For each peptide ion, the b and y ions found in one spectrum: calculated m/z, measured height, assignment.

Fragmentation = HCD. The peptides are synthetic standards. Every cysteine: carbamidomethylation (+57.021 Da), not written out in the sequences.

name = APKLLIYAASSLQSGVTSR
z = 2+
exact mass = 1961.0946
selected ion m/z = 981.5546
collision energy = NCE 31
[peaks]
169.097; 110 b2+ / 175.119; 80 y1+ / 297.192; 200 b3+ / 363.199; 50 y3+ / 410.276; 410 b4+ / 523.360; 390 b5+
582.304; 20 y12++ / 606.321; 90 y6+ / 636.444; 380 b6+ / 734.379; 80 y7+ / 799.508; 200 b7+ / 847.463; 80 y8+
870.545; 120 b8+ / 897.510; 20 y17++ / 934.495; 150 y9+ / 941.582; 80 b9+ / 1021.527; 310 y10+ / 1028.614; 40 b10+
1092.564; 450 y11+ / 1163.601; 529 y12+ / 1326.665; 999 y13+ / 1439.749; 509 y14+ / 1552.833; 300 y15+ / 1665.917; 180 y16+
1794.012; 40 y17+
$$$$

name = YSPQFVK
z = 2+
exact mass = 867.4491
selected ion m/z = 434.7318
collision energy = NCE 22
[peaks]
147.113; 20 y1+ / 251.103; 360 b2+ / 309.684; 509 y5++ / 353.200; 20 y6++ / 393.250; 30 y3+ / 521.308; 20 y4+
618.361; 999 y5+ / 705.393; 180 y6+
$$$$

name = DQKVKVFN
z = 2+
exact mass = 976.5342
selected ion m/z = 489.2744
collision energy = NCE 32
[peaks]
133.061; 999 y1+ / 244.093; 310 b2+ / 280.129; 340 y2+ / 349.713; 20 b6++ / 367.732; 90 y6++ / 372.188; 80 b3+
379.198; 50 y3+ / 423.248; 420 b7++ / 431.761; 60 y7++ / 471.256; 200 b4+ / 507.293; 250 y4+ / 599.351; 60 b5+
606.361; 380 y5+ / 698.420; 120 b6+ / 734.456; 440 y6+ / 845.488; 100 b7+
$$$$

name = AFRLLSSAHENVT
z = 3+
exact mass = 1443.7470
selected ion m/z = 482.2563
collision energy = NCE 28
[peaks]
110.071; 30 immonium H / 120.066; 310 y1+ / 219.134; 10 y2+ / 488.298; 20 b4+ / 492.275; 90 b9++ / 556.796; 230 b10++
601.382; 30 b5+ / 613.828; 999 y11++ / 663.352; 290 b12++ / 846.483; 50 b8+ / 983.542; 20 b9+
$$$$

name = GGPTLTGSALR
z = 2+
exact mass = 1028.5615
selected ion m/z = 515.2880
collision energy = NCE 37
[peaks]
115.050; 10 b2+ / 175.119; 180 y1+ / 212.103; 50 b3+ / 288.203; 20 y2+ / 313.151; 70 b4+ / 359.240; 30 y3+
426.235; 20 b5+ / 446.272; 60 y4+ / 458.267; 30 y9++ / 503.294; 430 y5+ / 604.341; 999 y6+ / 717.425; 410 y7+
818.473; 230 y8+ / 915.526; 10 y9+
$$$$